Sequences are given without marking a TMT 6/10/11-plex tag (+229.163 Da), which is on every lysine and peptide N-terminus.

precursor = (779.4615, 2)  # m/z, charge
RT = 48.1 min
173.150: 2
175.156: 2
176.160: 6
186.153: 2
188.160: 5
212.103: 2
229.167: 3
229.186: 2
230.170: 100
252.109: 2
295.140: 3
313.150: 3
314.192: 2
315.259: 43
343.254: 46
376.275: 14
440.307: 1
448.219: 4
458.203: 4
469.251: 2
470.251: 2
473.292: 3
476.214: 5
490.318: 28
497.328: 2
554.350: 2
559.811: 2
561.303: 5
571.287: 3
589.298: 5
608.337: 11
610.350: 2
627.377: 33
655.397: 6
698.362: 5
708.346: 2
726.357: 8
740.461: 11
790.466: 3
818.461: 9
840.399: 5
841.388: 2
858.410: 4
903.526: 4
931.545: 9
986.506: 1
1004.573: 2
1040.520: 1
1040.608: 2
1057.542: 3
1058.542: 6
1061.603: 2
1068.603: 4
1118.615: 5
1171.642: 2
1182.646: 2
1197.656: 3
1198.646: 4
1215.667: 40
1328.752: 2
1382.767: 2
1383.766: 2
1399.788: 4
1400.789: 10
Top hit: LPGGTYLHNK [confident, 99%]
Mods: only the fixed ones; Formula: C66[13C]8H118N16[15N]2O18; Precursor mass error: +0.3 ppm; Matched intensity: 79%; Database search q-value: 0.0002; Neutral mass: 1556.908 Da; Stretches of unproven order: none
Fragment assignments: y1 (376.275), y2 (490.318), y3 (627.377), y4 (740.461), y5 (903.526), y6 (1004.573), y8 (1118.615), y8(2+) (559.811), y9 (1215.667), y9(2+) (608.337), b1 (343.254), b2 (440.307), b3 (497.328), b4 (554.350), b5 (655.397), b6 (818.461), b7 (931.545), b8 (1068.603), b9 (1182.646), y2-NH3 (473.292), y3-NH3 (610.350), y9-H2O (1197.656), y9-NH3 (1198.646), a1 (315.259), a6 (790.466), a8 (1040.608), int. PGG (212.103), int. HN (252.109), int. PGGT (313.150), int. PGGTY (476.214), int. PGGTYL (589.298), whole tag (230.170)

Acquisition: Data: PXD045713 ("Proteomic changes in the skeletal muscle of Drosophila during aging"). Biological source: Drosophila melanogaster. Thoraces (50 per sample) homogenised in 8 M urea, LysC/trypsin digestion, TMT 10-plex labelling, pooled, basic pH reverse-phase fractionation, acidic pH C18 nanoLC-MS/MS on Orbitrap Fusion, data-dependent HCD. Sample details: run type: fraction series; strain: w1118; material: thorax (skeletal muscle), male; mixed conditions: age 1 week and 8 weeks; fraction: 8. The digestion used trypsin. Note that the data were acquired on Orbitrap Fusion with HCD fragmentation.